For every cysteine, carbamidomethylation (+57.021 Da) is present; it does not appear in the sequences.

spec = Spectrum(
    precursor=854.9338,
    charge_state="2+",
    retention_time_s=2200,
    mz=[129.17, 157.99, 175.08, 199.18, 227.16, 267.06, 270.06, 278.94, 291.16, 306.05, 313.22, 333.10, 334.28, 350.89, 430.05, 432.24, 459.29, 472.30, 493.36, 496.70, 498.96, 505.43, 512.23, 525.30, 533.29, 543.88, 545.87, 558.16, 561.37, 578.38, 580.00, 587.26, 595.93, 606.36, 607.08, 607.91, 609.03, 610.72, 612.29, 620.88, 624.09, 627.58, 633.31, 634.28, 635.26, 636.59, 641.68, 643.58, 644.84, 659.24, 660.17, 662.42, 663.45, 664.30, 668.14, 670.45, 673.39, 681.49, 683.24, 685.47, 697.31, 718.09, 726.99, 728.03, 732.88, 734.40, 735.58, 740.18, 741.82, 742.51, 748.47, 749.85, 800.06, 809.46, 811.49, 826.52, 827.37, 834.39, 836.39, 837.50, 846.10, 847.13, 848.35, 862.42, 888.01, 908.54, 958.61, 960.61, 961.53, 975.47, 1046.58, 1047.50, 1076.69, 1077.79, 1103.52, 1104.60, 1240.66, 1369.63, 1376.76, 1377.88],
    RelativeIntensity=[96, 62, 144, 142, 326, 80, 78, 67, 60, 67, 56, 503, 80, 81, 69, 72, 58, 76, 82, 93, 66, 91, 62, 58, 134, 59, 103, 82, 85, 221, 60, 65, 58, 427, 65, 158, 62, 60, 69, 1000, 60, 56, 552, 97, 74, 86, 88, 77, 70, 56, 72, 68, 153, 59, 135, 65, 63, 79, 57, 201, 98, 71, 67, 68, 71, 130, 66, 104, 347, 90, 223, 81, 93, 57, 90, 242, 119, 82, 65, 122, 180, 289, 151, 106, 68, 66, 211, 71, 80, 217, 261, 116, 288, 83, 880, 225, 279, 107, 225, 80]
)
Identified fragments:
620.88: y13 2+
1103.52: y12
633.31: y7
333.10: y3
606.36: b5
741.82: y15 2+
227.16: b2
1076.69: b10
1240.66: y13
1046.58: y11
1104.60: y12 13C
1376.76: b14
748.47: y8
578.38: a5
975.47: y10
685.47: y14 2+
846.10: p-H2O 2+
663.45: b6
175.08: y1
199.18: a2
734.40: b7
1047.50: y11 13C
1369.63: y14
862.42: b8
634.28: y7 13C
505.43: y5
1077.79: b10 13C
1377.88: b14 13C
961.53: b9
735.58: b7 13C
664.30: b6 13C
Top hit: LLLEHGAQVDGAGDGTR
Match probability: 0.99
Also possible: none in contention
Mods: none
Molecular formula: C71H117N23O26
Precursor mass error: -0.6 ppm
Bonds covered: 12 of 16
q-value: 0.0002

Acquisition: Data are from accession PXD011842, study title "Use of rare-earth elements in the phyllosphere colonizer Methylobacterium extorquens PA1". Sample species: Methylorubrum extorquens PA1. Sample details: strain: PA1; material: bacterial cells. Digestion enzyme: trypsin. Setup: Orbitrap Fusion, HCD. Low-resolution MS/MS; allow 0.5 m/z on fragment masses.